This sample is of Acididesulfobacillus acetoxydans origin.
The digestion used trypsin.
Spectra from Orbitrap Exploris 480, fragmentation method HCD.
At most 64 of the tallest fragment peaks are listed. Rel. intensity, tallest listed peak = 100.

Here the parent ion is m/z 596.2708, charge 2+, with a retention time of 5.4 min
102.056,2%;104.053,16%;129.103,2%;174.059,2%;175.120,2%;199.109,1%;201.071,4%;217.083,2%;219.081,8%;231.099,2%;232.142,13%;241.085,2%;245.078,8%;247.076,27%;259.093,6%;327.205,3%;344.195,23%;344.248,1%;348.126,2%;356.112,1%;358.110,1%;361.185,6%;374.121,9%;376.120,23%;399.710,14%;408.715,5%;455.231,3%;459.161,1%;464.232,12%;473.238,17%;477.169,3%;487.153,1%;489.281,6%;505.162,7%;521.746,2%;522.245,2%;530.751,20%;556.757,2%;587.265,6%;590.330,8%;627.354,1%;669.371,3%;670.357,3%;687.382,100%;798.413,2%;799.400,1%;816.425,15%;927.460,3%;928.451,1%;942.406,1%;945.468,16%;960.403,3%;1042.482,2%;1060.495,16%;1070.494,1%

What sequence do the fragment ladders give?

The precursor m/z of 596.2708 at charge 2+ translates to a neutral mass of 1190.527 Da.

Here is the y series, read from the C-terminus and starting from water plus a proton (19.018):
y1 175.120: +156.102 = R
y2 232.142: +57.022 = G
y3 361.185: +129.043 = E
y4 489.281: +128.096 = K
y5 590.330: +101.049 = T
y6 687.382: +97.052 = P
y7 816.425: +129.043 = E
y8 945.468: +129.043 = E
y9 1060.495: +115.027 = D
Taking the last y ion from MH+ leaves 131.04 = M

In the b series, reading runs from the N-terminus and begins at a proton (1.007):
b2 247.076: +246.069 = tentatively D + M, order unknown
b3 376.120: +129.044 = E
b4 505.162: +129.042 = E
b? 960.403: +455.241 = an unread stretch
From the last b ion up to MH+ less water: 213.12 = tentatively G + R, or N + V, order unknown

The matched sequence, MDEEPTKEGR, has a theoretical mass of 1190.524 Da.

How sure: confident, 99%
Annotation: y(1) (175.120), y(2) (232.142), y(3) (361.185), y(4) (489.281), y(5) (590.330), y(6) (687.382), y(6)++ (344.195), y(7) (816.425), y(7)++ (408.715), y(8) (945.468), y(8)++ (473.238), y(9) (1060.495), y(9)++ (530.751), b(2) (247.076), b(3) (376.120), b(4) (505.162), b(8) (960.403), y(6)-H2O (669.371), y(6)-NH3 (670.357), y(7)-H2O (798.413), y(7)-NH3 (799.400), y(7)-H2O++ (399.710), y(8)-H2O (927.460), y(8)-H2O++ (464.232), y(9)-H2O (1042.482), y(9)-H2O++ (521.746), b(3)-H2O (358.110), b(4)-H2O (487.153), a(2) (219.081), a(3) (348.126), a(4) (477.169), precursor-H2O++ (587.265), internal PT (199.109), internal DE-CO (217.083), internal EE-CO (231.099), internal EE-H2O (241.085), internal DE (245.078), internal EE (259.093), internal PTK (327.205), internal DEE-H2O (356.112), internal DEE (374.121), Imm-E (102.056), Imm-M (104.053), y(9)-H2O++ M+1 (522.245)